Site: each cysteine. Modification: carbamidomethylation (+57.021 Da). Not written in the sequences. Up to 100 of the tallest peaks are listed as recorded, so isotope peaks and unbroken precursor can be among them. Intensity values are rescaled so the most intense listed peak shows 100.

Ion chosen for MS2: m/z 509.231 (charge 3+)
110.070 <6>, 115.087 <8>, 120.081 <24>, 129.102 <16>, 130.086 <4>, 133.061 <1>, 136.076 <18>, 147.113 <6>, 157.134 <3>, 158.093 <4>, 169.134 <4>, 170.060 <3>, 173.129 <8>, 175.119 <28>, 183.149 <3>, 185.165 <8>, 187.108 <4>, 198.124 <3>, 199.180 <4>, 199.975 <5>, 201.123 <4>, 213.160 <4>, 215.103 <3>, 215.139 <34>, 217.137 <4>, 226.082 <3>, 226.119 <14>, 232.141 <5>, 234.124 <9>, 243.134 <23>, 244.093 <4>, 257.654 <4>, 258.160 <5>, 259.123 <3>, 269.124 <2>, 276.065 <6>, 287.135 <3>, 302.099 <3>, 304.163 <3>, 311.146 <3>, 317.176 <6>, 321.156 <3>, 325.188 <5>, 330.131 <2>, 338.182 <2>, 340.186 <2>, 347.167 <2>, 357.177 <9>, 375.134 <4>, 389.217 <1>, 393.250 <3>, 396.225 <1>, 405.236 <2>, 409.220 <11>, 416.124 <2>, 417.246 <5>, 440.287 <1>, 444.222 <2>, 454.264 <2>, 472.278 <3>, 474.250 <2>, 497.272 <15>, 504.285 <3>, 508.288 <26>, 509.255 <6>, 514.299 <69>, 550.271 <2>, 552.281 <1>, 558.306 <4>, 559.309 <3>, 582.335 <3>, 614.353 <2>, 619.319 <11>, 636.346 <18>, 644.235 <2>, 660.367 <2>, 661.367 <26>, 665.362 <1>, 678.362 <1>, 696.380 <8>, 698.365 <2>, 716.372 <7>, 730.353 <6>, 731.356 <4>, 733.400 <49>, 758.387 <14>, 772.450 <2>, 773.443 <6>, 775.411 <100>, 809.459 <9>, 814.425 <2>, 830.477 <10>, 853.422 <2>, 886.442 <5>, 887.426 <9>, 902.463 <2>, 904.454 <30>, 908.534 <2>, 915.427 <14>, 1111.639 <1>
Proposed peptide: CDVETGMPQVAYR
Confidence: 0.99
Molecular formula: C63H100N18O22S2
Bonds covered: 7 of 12
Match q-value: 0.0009
Stretches of unproven order: C1-D2, E4-M7, Q9-V10
Labelled peaks:
Imm-Y	136.076
y1-NH3	158.093
y1	175.119
b2	276.065
y2-NH3	321.156
PQV internal	325.188
y2	338.182
b3	375.134
PQVA internal	396.225
y3	409.220
y5-NH3	619.319
y5	636.346
b6-H2O	644.235
y6-NH3	716.372
y6	733.400
Another precursor seems to contribute: LENFPLER, 2+, precursor 509.27. Ions: b2 243.134, y2 304.163, b3 357.177, y3 417.246, y4 514.299, y5 661.367, y6 775.411, y7 904.454

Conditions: Sample details: organism: Treponema phagedenis; material: cell pellet. Peptides were produced with trypsin as the protease. Measured on Q Exactive.